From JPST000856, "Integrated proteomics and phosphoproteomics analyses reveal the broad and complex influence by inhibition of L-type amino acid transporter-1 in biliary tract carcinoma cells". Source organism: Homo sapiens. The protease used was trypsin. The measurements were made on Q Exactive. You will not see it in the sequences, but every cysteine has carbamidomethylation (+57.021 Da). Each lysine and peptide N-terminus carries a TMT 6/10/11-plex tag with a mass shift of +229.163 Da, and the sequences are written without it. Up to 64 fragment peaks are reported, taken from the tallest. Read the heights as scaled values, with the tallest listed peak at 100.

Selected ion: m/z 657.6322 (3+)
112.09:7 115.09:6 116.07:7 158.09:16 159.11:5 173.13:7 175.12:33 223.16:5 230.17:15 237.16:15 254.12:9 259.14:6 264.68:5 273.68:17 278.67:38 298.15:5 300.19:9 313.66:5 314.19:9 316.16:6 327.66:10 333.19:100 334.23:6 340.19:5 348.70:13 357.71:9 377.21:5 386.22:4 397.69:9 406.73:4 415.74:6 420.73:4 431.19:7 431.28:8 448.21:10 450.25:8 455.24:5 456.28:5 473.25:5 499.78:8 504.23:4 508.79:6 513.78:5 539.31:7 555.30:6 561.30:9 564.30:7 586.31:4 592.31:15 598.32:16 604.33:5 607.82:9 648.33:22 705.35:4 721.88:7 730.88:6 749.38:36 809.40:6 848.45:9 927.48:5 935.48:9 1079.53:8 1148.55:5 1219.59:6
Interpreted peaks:
R-NH3 immonium	112.09
y1-NH3	158.09
y1	175.12
intact tag	230.17
b2²⁺	237.16
y2-NH3	259.14
b3-H3PO4²⁺	278.67
b4-H3PO4²⁺	314.19
y3-NH3	316.16
b3²⁺	327.66
y3	333.19
b5-H3PO4²⁺	397.69
y4-NH3	431.19
y4	448.21
b2-NH3	456.28
y5	561.30
y6	648.33
y7	749.38
y8	848.45
y9	935.48
y11	1079.53
y12-H3PO4	1148.55
y13-H3PO4	1219.59
Rank 1: SRT[Phospho]AS[Phospho]GSSVTSLDGTR (confidence 0.50) / SRT[Phospho]ASGS[Phospho]SVTSLDGTR (confidence 0.45)
The fragments leave the site open.
Source protein: Protein NDRG1 (NDRG1, Q92597); Location: 326-341